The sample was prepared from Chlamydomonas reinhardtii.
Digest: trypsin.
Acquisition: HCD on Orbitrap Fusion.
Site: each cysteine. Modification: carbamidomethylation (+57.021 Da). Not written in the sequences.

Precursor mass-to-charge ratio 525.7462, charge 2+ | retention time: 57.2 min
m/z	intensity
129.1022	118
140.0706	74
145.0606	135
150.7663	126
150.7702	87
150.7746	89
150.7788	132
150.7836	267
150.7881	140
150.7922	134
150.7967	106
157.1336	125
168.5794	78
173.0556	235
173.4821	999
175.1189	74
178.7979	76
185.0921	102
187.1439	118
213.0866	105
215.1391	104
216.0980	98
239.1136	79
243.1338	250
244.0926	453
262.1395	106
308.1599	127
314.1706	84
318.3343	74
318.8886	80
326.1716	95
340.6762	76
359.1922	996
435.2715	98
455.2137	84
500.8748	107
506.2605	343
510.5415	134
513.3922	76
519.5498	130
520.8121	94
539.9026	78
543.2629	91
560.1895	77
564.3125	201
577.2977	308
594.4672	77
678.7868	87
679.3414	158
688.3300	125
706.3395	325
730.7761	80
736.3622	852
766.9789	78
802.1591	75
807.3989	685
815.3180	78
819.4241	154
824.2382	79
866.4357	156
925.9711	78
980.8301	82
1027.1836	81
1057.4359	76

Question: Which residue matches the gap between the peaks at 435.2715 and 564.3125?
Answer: That is a gap of 129.0410, so it matches glutamate (E) (residue mass 129.0426).

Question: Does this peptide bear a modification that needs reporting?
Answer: Nope.

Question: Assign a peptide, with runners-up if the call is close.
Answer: DGAAGDEFLR
Confidence: secure, 99%

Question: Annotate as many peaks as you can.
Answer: 145.0606 (a2); 173.0556 (b2); 175.1189 (y1); 216.0980 (a3); 244.0926 (b3); 435.2715 (y3); 564.3125 (y4); 679.3414 (y5); 736.3622 (y6); 807.3989 (y7)

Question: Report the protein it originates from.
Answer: Uncharacterized protein (CHLRE_12g511050v5, A8IKR9), residues 40 to 49; it is shared, with other genes numbering 1.

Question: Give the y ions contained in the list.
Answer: y1, y3, y4, y5, y6 and y7.